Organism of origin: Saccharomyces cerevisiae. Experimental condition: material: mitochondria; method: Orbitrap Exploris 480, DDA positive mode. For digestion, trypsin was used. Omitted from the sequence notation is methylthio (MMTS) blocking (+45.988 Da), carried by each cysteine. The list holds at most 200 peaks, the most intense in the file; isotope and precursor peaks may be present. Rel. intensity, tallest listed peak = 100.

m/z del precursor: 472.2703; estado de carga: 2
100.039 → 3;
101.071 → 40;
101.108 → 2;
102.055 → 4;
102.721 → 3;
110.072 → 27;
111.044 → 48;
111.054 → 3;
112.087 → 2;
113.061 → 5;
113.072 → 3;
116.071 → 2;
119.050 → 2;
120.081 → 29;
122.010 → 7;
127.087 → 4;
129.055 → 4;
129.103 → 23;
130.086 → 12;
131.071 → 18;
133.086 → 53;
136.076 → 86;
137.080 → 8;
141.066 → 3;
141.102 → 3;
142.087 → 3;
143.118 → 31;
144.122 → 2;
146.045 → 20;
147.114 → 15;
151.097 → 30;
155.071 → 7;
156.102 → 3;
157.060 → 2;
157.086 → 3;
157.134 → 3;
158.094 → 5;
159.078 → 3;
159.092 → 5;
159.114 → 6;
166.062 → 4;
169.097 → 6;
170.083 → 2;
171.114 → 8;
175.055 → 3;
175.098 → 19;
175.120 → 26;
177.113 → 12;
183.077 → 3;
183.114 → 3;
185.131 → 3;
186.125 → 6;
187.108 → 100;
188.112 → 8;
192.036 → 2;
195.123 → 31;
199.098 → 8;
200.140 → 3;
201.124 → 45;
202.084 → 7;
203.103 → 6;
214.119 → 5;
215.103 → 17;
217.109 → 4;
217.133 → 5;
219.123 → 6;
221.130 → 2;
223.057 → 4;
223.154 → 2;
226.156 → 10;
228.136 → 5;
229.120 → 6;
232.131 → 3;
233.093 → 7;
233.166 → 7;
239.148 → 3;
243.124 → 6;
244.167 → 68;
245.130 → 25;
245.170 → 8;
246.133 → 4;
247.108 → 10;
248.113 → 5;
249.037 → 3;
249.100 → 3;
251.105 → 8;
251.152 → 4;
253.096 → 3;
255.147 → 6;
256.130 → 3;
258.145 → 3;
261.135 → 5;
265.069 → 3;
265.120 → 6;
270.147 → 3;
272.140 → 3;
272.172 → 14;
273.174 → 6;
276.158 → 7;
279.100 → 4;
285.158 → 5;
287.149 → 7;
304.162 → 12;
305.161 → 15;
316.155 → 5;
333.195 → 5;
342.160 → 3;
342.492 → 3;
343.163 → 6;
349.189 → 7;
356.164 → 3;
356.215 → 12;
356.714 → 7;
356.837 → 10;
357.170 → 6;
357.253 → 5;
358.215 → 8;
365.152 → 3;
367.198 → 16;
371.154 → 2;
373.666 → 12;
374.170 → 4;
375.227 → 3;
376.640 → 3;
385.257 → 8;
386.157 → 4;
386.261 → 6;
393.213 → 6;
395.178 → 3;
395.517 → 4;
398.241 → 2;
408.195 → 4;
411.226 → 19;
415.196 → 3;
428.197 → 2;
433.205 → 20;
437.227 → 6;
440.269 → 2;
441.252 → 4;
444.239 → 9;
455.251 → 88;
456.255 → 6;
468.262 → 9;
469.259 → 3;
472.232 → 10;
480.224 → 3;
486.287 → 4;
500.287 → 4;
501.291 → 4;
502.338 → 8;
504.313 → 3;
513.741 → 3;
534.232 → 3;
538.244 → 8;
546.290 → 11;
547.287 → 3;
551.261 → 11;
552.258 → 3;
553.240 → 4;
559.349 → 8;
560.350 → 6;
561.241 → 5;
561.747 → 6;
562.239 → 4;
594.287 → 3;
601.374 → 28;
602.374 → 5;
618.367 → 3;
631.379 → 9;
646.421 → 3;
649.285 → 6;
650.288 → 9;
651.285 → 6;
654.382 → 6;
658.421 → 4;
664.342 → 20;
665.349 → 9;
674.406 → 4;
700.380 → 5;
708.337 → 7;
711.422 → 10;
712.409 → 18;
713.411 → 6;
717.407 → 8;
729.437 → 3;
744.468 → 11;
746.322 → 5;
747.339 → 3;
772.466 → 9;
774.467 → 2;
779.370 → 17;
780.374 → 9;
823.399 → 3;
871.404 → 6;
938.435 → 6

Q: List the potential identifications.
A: DVQPFIPK, probability 90%

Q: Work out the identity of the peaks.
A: {"101.071": "imm(Q)", "101.108": "imm(K)", "120.081": "imm(F)", "129.103": "y1-H2O", "130.086": "y1-NH3", "147.114": "y1", "187.108": "a2", "188.112": "a2 isotope", "215.103": "b2", "226.156": "y2-H2O", "244.167": "y2", "245.170": "y2 isotope", "343.163": "b3", "357.253": "y3", "601.374": "y5", "602.374": "y5 isotope", "712.409": "y6-NH3", "713.411": "y6-NH3 isotope", "729.437": "y6"}
Another precursor seems to contribute: DLIHDNYIEER, charge 3, m/z 472.90; its peaks: y1 175.120, b2 229.120, y2 304.162, y3 433.205, y4 546.290, b5 594.287, b6 708.337, y6 823.399, b7 871.404